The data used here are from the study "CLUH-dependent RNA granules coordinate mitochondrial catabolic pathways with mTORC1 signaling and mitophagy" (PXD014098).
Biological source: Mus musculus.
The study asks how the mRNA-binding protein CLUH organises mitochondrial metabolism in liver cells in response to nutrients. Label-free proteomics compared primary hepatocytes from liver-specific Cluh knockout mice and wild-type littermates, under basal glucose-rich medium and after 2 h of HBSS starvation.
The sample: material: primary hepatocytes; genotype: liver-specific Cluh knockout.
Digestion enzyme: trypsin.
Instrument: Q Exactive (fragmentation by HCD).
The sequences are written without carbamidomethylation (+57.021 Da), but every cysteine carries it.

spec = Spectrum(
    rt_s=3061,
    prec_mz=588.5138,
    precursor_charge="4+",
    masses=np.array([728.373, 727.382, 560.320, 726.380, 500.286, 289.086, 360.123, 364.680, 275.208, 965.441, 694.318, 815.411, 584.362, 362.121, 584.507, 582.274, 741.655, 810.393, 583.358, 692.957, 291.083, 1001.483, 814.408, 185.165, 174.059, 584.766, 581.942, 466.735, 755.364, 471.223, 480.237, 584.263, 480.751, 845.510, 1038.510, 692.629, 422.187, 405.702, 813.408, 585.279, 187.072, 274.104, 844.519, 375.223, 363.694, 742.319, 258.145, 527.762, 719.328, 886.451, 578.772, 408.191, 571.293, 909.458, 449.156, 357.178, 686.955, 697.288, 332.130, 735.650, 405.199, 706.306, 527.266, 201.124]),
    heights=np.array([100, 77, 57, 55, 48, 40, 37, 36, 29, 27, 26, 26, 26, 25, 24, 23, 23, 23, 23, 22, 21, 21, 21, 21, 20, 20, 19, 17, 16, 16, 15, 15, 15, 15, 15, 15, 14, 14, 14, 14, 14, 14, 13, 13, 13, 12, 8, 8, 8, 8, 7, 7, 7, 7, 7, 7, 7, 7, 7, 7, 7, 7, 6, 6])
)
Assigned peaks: y2 +KK (275.208), y8++ (480.237), y12++ (719.328), y18+++ (692.629), y19+++ +F (741.655), b6 (706.306), b7++ +H (422.187), b18+++ (692.957), b19+++ +K (735.650), parent-NH3++++ (584.263)
Peptide call: KFGEEN[Deamidated]HAFESDGFHNNDKK (0.40)
Measured neutral mass: 2350.026 Da